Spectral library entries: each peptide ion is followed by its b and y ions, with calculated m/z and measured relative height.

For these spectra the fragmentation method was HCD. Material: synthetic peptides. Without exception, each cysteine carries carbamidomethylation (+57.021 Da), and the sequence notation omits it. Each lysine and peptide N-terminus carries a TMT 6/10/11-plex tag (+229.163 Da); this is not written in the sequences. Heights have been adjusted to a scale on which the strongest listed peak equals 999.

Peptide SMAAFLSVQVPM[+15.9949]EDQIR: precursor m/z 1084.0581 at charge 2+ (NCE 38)
- pk 175.119 400 y1+
- pk 288.203 80 y2+
- pk 317.202 559 b1+
- pk 416.262 769 y3+
- pk 448.243 579 b2+
- pk 519.280 839 b3+
- pk 531.289 190 y4+
- pk 590.317 999 b4+
- pk 660.331 100 y5+
- pk 737.385 739 b5+
- pk 850.469 390 b6+
- pk 904.419 20 y7+
- pk 937.501 330 b7+
- pk 1036.570 70 b8+
- pk 1164.628 150 b9+
- pk 1263.697 50 b10+

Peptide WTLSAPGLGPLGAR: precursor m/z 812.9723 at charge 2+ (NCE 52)
- pk 175.119 929 y1+
- pk 246.156 90 y2+
- pk 303.178 150 y3+
- pk 342.214 20 y7++
- pk 416.250 999 b1+
- pk 498.285 20 y11++
- pk 513.314 140 y5+
- pk 517.297 839 b2+
- pk 570.336 170 y6+
- pk 630.381 330 b3+
- pk 683.420 50 y7+
- pk 717.413 490 b4+
- pk 740.441 50 y8+
- pk 788.450 190 b5+
- pk 837.494 140 y9+
- pk 908.531 50 y10+
- pk 942.525 100 b7+
- pk 995.563 50 y11+
- pk 1108.647 30 y12+

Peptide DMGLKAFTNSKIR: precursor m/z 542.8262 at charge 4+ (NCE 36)
- pk 175.119 827 y1+
- pk 288.203 50 y2+
- pk 323.234 40 y3++
- pk 345.197 434 b1+
- pk 366.750 353 y4++
- pk 423.772 50 y5++
- pk 474.295 61 y6++
- pk 476.238 81 b2+
- pk 502.304 656 b5++
- pk 508.320 91 y9+++
- pk 533.259 192 b3+
- pk 537.823 848 b6++
- pk 546.015 71 y10+++
- pk 547.830 111 y7++
- pk 565.022 242 y11+++
- pk 583.348 172 y8++
- pk 608.703 999 y12+++
- pk 611.357 373 b7++
- pk 627.701 969 b11+++
- pk 646.343 91 b4+
- pk 661.881 131 b8++
- pk 665.395 999 b12+++
- pk 718.902 121 b9++
- pk 732.493 30 y4+
- pk 1165.689 20 y8+

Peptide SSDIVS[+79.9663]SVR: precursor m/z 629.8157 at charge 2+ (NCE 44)
- pk 175.119 579 y1+
- pk 274.187 60 y2+
- pk 317.202 90 b1+
- pk 361.219 60 y3+
- pk 404.234 60 b2+
- pk 519.261 999 b3+
- pk 632.345 370 b4+
- pk 731.414 30 b5+

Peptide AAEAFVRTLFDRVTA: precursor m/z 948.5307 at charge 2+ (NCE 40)
- pk 191.103 120 y2+
- pk 301.207 539 b1+
- pk 372.244 390 b2+
- pk 446.272 999 y4+
- pk 487.785 50 b7++
- pk 501.287 569 b3+
- pk 538.309 50 b8++
- pk 572.324 440 b4+
- pk 594.851 40 b9++
- pk 662.872 110 y11++
- pk 668.385 70 b10++
- pk 698.391 240 y12++
- pk 708.367 60 y6+
- pk 719.393 539 b5+
- pk 725.898 699 b11++
- pk 762.912 60 y13++
- pk 803.949 220 b12++
- pk 818.461 300 b6+
- pk 821.452 90 y7+
- pk 853.483 70 b13++
- pk 904.007 120 b14++
- pk 922.499 120 y8+
- pk 1335.762 80 b10+
- pk 1450.789 230 b11+

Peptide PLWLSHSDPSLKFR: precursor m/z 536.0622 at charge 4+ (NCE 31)
- pk 175.119 80 y1+
- pk 439.249 90 y9+++
- pk 440.307 130 b2+
- pk 468.260 70 y10+++
- pk 482.284 50 b6++
- pk 488.811 999 y6++
- pk 505.954 40 y11+++
- pk 525.800 40 b7++
- pk 546.324 60 y7++
- pk 583.314 320 b8++
- pk 589.840 260 y8++
- pk 607.354 20 b12+++
- pk 626.386 260 b3+
- pk 658.370 140 y9++
- pk 701.886 230 y10++
- pk 739.470 140 b4+
- pk 758.428 60 y11++
- pk 826.502 160 b5+
- pk 976.614 30 y6+

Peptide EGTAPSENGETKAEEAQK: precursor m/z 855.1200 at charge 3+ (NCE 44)
- pk 359.213 539 b1+
- pk 376.276 500 y1+
- pk 416.234 430 b2+
- pk 417.232 50 y5++
- pk 504.334 240 y2+
- pk 517.282 999 b3+
- pk 575.371 320 y3+
- pk 588.319 649 b4+
- pk 631.379 170 y7++
- pk 681.903 30 y8++
- pk 685.372 40 b5+
- pk 704.414 200 y4+
- pk 772.404 100 b6+
- pk 774.935 20 y10++
- pk 830.433 40 b12++
- pk 831.957 20 y11++
- pk 833.457 160 y5+
- pk 865.952 20 b13++
- pk 901.446 120 b7+
- pk 904.494 240 y6+
- pk 930.473 20 b14++
- pk 988.520 70 y14++
- pk 994.994 20 b15++
- pk 1015.489 60 b8+
- pk 1030.513 20 b16++
- pk 1072.511 100 b9+
- pk 1201.553 90 b10+
- pk 1261.752 20 y7+
- pk 1302.601 40 b11+

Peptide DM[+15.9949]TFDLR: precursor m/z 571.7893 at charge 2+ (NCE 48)
- pk 175.119 450 y1+
- pk 288.203 999 y2+
- pk 345.197 190 b1+
- pk 492.233 10 b2+
- pk 550.298 60 y4+
- pk 651.346 10 y5+

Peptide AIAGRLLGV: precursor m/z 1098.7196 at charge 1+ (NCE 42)
- pk 288.192 10 y3+
- pk 301.207 999 b1+
- pk 414.291 709 b2+
- pk 485.328 400 b3+
- pk 542.350 180 b4+
- pk 557.377 30 y5+
- pk 614.398 40 y6+
- pk 685.436 30 y7+
- pk 698.451 150 b5+
- pk 811.535 20 b6+
- pk 981.641 20 b8+